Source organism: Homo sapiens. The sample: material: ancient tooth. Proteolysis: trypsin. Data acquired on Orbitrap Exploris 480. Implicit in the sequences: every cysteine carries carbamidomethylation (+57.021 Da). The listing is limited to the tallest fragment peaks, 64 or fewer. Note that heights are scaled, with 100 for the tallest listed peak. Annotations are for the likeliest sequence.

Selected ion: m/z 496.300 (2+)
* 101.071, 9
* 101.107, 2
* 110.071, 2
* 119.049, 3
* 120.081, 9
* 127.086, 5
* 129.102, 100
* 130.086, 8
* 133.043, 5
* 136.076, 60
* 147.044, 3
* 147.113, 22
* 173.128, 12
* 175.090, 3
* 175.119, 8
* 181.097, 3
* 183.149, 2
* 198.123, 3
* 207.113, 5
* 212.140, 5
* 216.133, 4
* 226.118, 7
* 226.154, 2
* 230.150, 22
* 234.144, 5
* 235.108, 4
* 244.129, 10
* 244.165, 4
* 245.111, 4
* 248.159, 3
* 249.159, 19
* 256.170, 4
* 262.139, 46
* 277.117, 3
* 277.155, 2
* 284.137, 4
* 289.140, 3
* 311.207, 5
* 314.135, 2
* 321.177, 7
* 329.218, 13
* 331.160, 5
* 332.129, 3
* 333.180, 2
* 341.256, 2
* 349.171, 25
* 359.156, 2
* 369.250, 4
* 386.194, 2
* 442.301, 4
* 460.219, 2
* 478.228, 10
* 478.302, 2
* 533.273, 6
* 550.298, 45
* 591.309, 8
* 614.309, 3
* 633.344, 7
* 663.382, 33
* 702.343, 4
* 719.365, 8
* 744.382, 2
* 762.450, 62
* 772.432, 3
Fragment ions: imm K (101.107), imm Y (136.076), y1 (175.119), b2-H2O (212.140), b2 (230.150), b3-H2O (311.207), b3 (329.218), int KVI (341.256), b4 (442.301), y4-NH3 (533.273), y4 (550.298), y5 (663.382), y6 (762.450)
Match: TKVIP(ox)YVR
Posterior probability: 55%
Runners-up: anything else [45%]